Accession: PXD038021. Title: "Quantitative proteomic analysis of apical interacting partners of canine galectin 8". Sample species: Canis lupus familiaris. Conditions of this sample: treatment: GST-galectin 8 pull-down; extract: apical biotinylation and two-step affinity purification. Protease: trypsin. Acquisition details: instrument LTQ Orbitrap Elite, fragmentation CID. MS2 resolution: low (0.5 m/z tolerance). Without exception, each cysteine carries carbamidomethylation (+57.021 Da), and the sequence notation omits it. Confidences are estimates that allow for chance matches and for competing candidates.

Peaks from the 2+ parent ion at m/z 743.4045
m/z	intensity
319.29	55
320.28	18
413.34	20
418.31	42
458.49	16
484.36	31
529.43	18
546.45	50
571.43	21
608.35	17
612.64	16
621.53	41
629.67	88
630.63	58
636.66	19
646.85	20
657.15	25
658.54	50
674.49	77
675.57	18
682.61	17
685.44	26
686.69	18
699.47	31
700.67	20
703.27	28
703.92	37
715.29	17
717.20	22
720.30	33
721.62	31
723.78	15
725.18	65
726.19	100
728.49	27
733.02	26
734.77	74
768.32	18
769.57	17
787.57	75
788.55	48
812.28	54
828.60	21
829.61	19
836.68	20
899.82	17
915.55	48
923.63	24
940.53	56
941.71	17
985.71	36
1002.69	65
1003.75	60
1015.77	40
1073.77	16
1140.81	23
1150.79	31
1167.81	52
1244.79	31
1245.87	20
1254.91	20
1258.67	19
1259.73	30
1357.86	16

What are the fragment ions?
319.29 is y3 +SGR, 418.31 is y4 +V, 546.45 is y5 +Q, 674.49 is y6 +Q, 787.57 is y7 +L, 915.55 is y8 +Q, 458.49 is y8++, 1002.69 is y9 +S, 1073.77 is y10 +A, 1259.73 is y12 +DA, 413.34 is b4, 484.36 is b5 +A, 571.43 is b6 +S, 699.47 is b7 +Q, 940.53 is b9 +LQ, 1167.81 is b11 +QV, 1254.91 is b12 +S, 529.43 is y5-NH3, 923.63 is b9-NH3, 734.77 is precursor-H2O++, 675.57 is y6 isotope, 788.55 is y7 isotope, 941.71 is b9 isotope

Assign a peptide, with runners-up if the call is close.
1. LLDAASQLQQVSGR (high)

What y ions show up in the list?
y3, y4, y5, y6, y7, y8, y9, y10 and y12.

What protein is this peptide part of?
Laminin subunit gamma-2 (LAMC2, A0A8C0M822), residues 856 to 869 (other genes whose proteins hold it: 1).

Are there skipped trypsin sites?
None present.